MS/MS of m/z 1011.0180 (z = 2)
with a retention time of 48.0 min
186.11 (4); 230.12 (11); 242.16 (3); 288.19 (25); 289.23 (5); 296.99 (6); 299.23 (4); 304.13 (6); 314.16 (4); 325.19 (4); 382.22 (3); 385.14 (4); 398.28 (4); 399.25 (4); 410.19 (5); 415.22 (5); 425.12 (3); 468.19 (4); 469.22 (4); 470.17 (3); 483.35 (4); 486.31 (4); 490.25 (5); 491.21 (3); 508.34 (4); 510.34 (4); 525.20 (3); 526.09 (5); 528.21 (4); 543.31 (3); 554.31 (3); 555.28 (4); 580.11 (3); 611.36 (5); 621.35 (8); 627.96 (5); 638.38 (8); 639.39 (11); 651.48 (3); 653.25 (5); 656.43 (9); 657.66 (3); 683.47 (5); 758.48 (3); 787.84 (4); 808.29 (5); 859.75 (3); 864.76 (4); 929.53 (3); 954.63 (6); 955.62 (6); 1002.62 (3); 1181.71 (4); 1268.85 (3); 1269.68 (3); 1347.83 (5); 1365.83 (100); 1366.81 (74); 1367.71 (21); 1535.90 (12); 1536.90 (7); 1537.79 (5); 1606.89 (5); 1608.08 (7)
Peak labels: 288.19 = y2 +IR, 490.25 = y4 +SD, 653.25 = y5 +Y, 1181.71 = y10, 1268.85 = y11 +S, 1365.83 = y12 +P, 683.47 = y12(2+), 1535.90 = y14 +GI, 1606.89 = y15 +A, 230.12 = b2 +TQ, 415.22 = b4 +GQ, 486.31 = b5 +A, 543.31 = b6 +G, 656.43 = b7 +I, 1347.83 = y12-18, 398.28 = b4-17, 468.19 = b5-18, 638.38 = b7-18, 639.39 = b7-17, 1269.68 = y11 M+1, 1366.81 = y12 M+1, 1536.90 = y14 M+1, 1608.08 = y15 M+1
Leading candidate: TQGQAGIPSNISTLYSDIR 0.99
Monoisotopic mass: 2020.0225 Da | Matched intensity: 63% | Bond coverage: 10 of 18 | Protein: Peptidase C39-like domain-containing protein (Ccel_2796, B8I7M2) | Order not fixed by the main ion series: T1-Q2, G3-Q4, N10-L14, S16-D17, I18-R19

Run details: Proteolysis was carried out with trypsin. Instrument: LTQ Orbitrap Elite (fragmentation by HCD). Fragment masses are of low resolution, good to about 0.5 m/z.